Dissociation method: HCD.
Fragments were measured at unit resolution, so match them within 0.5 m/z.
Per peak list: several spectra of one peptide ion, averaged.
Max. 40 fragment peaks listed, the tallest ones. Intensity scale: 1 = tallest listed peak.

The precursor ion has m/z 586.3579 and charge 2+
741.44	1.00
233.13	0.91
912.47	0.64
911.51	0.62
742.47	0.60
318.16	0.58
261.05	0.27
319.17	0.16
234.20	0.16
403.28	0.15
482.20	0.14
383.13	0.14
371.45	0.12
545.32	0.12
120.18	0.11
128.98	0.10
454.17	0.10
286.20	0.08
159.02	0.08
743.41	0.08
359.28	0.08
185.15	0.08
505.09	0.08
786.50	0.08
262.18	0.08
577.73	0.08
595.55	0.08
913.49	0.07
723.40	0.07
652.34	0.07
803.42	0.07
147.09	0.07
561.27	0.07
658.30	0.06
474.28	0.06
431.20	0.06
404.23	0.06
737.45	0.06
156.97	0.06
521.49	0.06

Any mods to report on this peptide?
Nope.

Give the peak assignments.
y1: 147.09
a2: 233.13
b2: 261.05
b3: 318.16
y3: 359.28
y7 2+: 371.45
a4: 403.28
b4: 431.20
y5: 545.32
y7-H2O: 723.40
y7: 741.44
y7 isotope: 742.47
y9: 911.51
b9: 912.47
b9 isotope: 913.49

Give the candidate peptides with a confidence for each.
FIGLPVGEVLK, probability 99%

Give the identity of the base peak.
m/z 741.44, ion y7, the last 7 residues (PVGEVLK), charge 1+.

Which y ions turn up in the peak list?
y1, y3, y5, y7 and y9.